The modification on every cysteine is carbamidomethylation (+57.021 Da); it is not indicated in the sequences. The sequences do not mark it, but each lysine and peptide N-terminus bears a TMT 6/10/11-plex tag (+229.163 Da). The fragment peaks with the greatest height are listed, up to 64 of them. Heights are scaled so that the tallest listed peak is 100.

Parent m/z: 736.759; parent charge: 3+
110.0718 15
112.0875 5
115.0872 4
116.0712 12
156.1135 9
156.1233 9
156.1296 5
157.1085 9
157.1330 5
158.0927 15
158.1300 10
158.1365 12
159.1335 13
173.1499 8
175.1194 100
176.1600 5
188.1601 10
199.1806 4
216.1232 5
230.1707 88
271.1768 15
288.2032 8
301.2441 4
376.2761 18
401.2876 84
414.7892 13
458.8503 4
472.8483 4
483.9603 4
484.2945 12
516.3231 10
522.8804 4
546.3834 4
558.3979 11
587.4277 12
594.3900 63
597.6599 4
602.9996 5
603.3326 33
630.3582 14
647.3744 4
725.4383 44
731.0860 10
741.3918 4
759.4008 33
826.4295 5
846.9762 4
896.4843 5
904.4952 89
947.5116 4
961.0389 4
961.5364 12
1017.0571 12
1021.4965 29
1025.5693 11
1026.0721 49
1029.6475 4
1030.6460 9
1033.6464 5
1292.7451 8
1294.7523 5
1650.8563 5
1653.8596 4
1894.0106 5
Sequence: KKQDFDENDILR (firm)
Molecular formula: C89[13C]12H165N22[15N]3O29 | Intensity explained: 61% | Backbone bonds with an ion: 9 of 11 | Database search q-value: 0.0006 | Protein: Eukaryotic translation initiation factor 5B (Eif5b, Q05D44) | Location: 49-60 | Taxon: Mus musculus | Precursor neutral mass: 2207.255 Da | Residues whose order the peaks leave open: Q3-D4, F5-D6
Matched peaks:
| m/z | ion |
|---|---|
| 112.0875 | imm R-NH3 |
| 157.1085 | y1-H2O |
| 158.0927 | y1-NH3 |
| 175.1194 | y1 |
| 230.1707 | tag ion |
| 271.1768 | y2-NH3 |
| 288.2032 | y2 |
| 401.2876 | y3 |
| 472.8483 | b2++ |
| 587.4277 | b1 |
| 594.3900 | b4++ |
| 630.3582 | y5 |
| 725.4383 | b6++ |
| 731.0860 | precursor-NH3+++ |
| 741.3918 | y6-H2O |
| 759.4008 | y6 |
| 846.9762 | b8++ |
| 904.4952 | b9++ |
| 961.0389 | b10++ |
| 1021.4965 | y8 |

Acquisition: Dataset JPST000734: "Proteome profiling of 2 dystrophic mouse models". Species: Mus musculus. The sample: strain: C57BL/6 background; material: tibialis anterior muscle; health: mixed: healthy and Duchenne muscular dystrophy models; time: 16 weeks of age; multiplexed genotypes: wild type, mdx, mdx52 (3 mice each); fraction: IEF fraction 72. Digest: trypsin. The spectra come from Q Exactive, and fragmentation was by HCD.